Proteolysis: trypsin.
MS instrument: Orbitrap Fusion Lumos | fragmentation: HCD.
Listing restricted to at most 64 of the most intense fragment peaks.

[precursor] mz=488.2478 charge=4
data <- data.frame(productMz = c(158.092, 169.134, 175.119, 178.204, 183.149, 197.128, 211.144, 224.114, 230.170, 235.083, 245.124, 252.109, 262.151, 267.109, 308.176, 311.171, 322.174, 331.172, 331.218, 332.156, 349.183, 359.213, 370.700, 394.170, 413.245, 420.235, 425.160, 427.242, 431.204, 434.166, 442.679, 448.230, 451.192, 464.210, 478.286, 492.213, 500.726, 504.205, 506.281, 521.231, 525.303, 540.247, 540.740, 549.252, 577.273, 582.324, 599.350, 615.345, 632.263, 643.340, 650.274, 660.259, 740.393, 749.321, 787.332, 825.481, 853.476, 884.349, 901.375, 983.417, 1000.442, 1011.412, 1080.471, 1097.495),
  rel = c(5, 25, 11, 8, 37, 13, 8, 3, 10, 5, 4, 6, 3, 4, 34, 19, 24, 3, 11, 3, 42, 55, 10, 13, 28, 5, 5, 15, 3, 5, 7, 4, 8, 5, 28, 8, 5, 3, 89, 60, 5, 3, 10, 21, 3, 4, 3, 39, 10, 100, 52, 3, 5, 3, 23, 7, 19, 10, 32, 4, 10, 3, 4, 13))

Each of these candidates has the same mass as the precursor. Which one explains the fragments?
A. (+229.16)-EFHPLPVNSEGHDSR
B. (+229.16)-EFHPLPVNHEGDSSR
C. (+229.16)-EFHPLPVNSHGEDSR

Pick B, (+229.16)-EFHPLPVNHEGDSSR.

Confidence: confident, 99%
Peak assignments: y1-NH3 at 158.092, PV-CO internal at 169.134, y1 at 175.119, PL-CO internal at 183.149, PV internal at 197.128, PL internal at 211.144, NH-CO internal at 224.114, tag ion at 230.170, y2-NH3 at 245.124, NH internal at 252.109, y2 at 262.151, HE internal at 267.109, PVN internal at 311.171, b3++ at 322.174, y3-H2O at 331.172, a1 at 331.218, y3-NH3 at 332.156, y3 at 349.183, b1 at 359.213, b4++ at 370.700, y7++ at 394.170, b5++ at 427.242, y8-NH3++ at 442.679, PVNH internal at 448.230, y8++ at 451.192, y4 at 464.210, a2 at 478.286, y9-NH3++ at 492.213, y9++ at 500.726, y5-NH3 at 504.205, b2 at 506.281, y5 at 521.231, b7++ at 525.303, y10-H2O++ at 540.247, y10-NH3++ at 540.740, y10++ at 549.252, PVNHE internal at 577.273, b8++ at 582.324, a3 at 615.345, y6-H2O at 632.263, b3 at 643.340, y6 at 650.274, b4 at 740.393, y7 at 787.332, a5 at 825.481, b5 at 853.476, y8-NH3 at 884.349, y8 at 901.375, y9-NH3 at 983.417, y9 at 1000.442, y10-NH3 at 1080.471, y10 at 1097.495